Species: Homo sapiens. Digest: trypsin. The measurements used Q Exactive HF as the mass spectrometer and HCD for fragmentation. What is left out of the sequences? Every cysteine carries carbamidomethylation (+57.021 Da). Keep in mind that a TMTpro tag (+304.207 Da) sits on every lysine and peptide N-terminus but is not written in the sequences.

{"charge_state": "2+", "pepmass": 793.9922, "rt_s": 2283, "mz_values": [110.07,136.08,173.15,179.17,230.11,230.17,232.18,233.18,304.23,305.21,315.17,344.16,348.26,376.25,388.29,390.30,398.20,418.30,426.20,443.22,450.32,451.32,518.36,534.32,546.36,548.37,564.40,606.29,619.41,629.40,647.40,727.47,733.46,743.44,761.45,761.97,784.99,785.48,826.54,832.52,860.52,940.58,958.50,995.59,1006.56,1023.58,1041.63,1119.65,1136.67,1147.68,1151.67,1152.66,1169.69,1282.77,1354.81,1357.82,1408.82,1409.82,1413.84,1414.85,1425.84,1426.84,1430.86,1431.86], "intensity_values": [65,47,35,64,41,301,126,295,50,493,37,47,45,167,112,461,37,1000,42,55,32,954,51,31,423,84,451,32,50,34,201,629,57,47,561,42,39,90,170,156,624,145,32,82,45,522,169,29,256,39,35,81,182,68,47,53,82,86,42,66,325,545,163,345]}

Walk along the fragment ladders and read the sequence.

The 2+ precursor ion, m/z 793.9922, has neutral mass 1585.970 Da.

y series read C-terminus first; origin at water plus a proton (19.018):
y1 451.32: +432.30 = K(+304.21)
y2 564.40: +113.08 = L/I
y3 727.47: +163.07 = Y
y4 826.54: +99.07 = V
y5 940.58: +114.04 = N
y6 1041.63: +101.05 = T
y7 1169.69: +128.06 = Q
The last y ion falls 417.29 short of MH+, which corresponds to L/I with the terminal +304.21

b series, read from the N-terminus, starting from a proton (1.007):
b1 418.30: +417.29 = L/I with the terminal +304.21
b2 546.36: +128.06 = Q
b3 647.40: +101.04 = T
b4 761.45: +114.05 = N
b5 860.52: +99.07 = V
b6 1023.58: +163.06 = Y
b7 1136.67: +113.09 = L/I
Mass difference, last b ion to MH+ minus H2O: 432.30 = K(+304.21)

Result: IQTNVYIK, 1585.969 Da (calculated). The ladders do not distinguish L from I.

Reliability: secure, 99%
Fragment ions:
136.08 immonium Y
230.11 int(QT)
305.21 whole tag
315.17 int(TNV)
344.16 int(QTN)
390.30 a1+
418.30 b1+
443.22 int(QTNV)
451.32 y1+
518.36 a2+
546.36 b2+
564.40 y2+
619.41 a3+
629.40 b3-H2O+
647.40 b3+
727.47 y3+
733.46 a4+
743.44 b4-H2O+
761.45 b4+
784.99 precursor-H2O++
785.48 precursor-NH3++
826.54 y4+
832.52 a5+
860.52 b5+
940.58 y5+
995.59 a6+
1006.56 b6-NH3+
1023.58 b6+
1041.63 y6+
1119.65 b7-NH3+
1136.67 b7+
1151.67 y7-H2O+
1152.66 y7-NH3+
1169.69 y7+